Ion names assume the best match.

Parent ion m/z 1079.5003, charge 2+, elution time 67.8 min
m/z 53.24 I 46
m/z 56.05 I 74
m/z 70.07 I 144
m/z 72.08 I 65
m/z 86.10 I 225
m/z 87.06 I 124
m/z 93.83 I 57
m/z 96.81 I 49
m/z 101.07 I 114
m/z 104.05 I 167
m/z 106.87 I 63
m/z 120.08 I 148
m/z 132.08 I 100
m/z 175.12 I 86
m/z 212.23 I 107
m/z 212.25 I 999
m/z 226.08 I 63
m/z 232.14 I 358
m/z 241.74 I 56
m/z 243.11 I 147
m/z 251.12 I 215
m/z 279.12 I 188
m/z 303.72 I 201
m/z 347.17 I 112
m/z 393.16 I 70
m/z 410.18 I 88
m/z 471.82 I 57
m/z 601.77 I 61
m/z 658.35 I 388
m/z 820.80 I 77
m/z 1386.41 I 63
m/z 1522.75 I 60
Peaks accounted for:
mz,ion
175.12,y1
232.14,y2
347.17,y3
658.35,y6
279.12,b2
393.16,b3
251.12,a2
243.11,NQ internal
70.07,Imm-P
72.08,Imm-V
86.10,Imm-L/I
87.06,Imm-N
101.07,Imm-Q
104.05,Imm-M
120.08,Imm-F
Peptide: MFNQQDFLVFDDPTLDGR
Confidence in the match: 90%
Also possible: none
Modified residues: none
Chemical formula: C96H140N24O31S
Mass error: +1.1 ppm
Matched intensity: 53%
Bonds covered: 6 of 17
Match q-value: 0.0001
Order not fixed by the main ion series: M1-F2, Q4-D12, P13-L15

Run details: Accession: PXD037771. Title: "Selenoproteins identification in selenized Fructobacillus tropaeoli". Sample origin: Fructobacillus tropaeoli. Digestion enzyme: trypsin. Measured on Q Exactive HF (HCD).